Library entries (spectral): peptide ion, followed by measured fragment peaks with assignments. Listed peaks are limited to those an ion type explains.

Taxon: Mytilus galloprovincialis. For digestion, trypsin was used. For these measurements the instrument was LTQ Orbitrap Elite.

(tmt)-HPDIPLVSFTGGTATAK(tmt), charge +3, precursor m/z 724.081
• 110.071/169 immonium H
• 120.080/306 immonium F
• 183.149/145 internal-IP-CO
• 211.145/122 internal-IP
• 216.098/57 internal-TGG
• 230.170/727 whole tag
• 310.212/46 internal-PLV
• 339.234/54 a1
• 346.700/49 b4++
• 367.229/312 b1
• 376.276/337 y1
• 447.314/284 y2
• 548.359/378 y3
• 579.308/621 b3
• 619.397/178 y4
• 692.392/1000 b4
• 777.465/117 y6
• 834.488/272 y7
• 902.524/225 b6
• 935.532/173 y8
• 1082.595/56 y9
Match confidence: firm